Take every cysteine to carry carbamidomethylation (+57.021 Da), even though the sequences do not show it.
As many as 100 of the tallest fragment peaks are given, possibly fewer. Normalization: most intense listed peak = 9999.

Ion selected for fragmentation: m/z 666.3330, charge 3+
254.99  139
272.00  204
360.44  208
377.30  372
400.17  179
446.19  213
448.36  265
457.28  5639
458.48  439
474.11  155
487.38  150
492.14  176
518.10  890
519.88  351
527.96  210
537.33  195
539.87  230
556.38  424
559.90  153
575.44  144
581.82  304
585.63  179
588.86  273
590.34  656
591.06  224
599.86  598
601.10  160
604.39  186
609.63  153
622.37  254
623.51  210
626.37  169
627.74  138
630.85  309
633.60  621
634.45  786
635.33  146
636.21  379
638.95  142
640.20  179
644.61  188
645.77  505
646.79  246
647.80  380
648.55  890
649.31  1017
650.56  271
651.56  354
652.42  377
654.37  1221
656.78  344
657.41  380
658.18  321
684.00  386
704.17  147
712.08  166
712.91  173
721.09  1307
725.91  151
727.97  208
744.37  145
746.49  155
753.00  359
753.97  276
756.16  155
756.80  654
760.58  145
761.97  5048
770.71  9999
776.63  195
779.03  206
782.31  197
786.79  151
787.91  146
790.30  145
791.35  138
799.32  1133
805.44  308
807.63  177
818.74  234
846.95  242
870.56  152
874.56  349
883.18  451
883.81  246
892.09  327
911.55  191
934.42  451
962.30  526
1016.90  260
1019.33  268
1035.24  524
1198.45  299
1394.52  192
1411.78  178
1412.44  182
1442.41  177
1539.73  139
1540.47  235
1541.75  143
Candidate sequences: {"NVKVYESNTYDQVPQGR": "very high"}
Mods: none
Formula: C86H133N25O30
Monoisotopic mass: 1995.9650 Da
Mass error: +6.1 ppm
Backbone bonds with an ion: 7 of 16
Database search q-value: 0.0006
From protein: 16S rRNA m(2)G 1207 methyltransferase (C8U37_1114, A0A2T5IJC3)
Taxon: Trichococcus patagoniensis
Precursor neutral mass: 1995.977 Da
Residues whose order the peaks leave open: N1-V4, Y5-N8, P14-R17
Peaks accounted for: y4+ at 457.28, y5+ at 556.38, y7+ at 799.32, y8+ at 962.30, y13++ at 779.03, b8+ at 934.42, b9++ at 518.10, b10+ at 1198.45, b10++ at 599.86, b11++ at 657.41, b12++ at 721.09, b13++ at 770.71, b11-H2O++ at 648.55, b13-H2O++ at 761.97, y4+ isotope at 458.48

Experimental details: Species of origin: Trichococcus patagoniensis. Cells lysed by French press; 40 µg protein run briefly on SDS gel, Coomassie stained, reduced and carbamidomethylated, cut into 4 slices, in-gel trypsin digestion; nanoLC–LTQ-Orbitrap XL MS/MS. Sample details: strain: DSM 18806T; material: cells; treatment: growth at 0 °C; extract: French press lysate, in-gel tryptic digest; fraction: gel slice d. For digestion, trypsin was used. These are CID spectra. Fragment tolerance: 0.5 m/z.